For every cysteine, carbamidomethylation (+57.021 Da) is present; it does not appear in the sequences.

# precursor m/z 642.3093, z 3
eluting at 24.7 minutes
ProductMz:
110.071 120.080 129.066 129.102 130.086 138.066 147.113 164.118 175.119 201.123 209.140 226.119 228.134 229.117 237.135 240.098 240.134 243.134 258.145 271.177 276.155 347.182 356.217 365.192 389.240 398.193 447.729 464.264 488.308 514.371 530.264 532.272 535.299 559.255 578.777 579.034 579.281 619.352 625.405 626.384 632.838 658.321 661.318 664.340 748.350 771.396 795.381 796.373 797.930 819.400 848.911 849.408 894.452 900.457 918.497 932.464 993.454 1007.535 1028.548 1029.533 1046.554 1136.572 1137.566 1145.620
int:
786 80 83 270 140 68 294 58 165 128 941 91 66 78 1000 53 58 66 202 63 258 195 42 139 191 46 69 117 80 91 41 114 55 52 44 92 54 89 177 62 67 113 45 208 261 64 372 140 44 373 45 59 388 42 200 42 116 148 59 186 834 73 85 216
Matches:
- VESGDKETFIASEVEER (90%)
Chemical formula: C81H129N21O33
Theoretical neutral mass: 1923.9062 Da
Error: -0.0 ppm
Matched intensity: 15%
Bonds covered: 7 of 16
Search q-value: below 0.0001
Source protein: Lysine-specific demethylase 6B (KDM6B, O15054)
Species: Homo sapiens
Neutral mass: 1923.906 Da
Residues the ladder does not order: V1-E2, S3-F9, V14-E16
Fragment matches: y1 +R (175.12); y4 +VEE (532.27); y5 +E (661.32); y6 +S (748.35); y7 +A (819.40); y8 +I (932.46); y15^2 (848.91); b2 +VE (229.12); b9 (993.45); y14-H2O^2 (796.37); a2 (201.12); imm F (120.08); y15^2 isotope (849.41)

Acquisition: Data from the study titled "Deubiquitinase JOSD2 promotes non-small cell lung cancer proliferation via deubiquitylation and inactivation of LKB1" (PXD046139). The sample was taken from Homo sapiens. Recorded for this sample: material: cell lysate affinity pull-down. Proteolysis: trypsin. The peptide ions were fragmented by HCD; the mass spectrometer was Q Exactive Plus.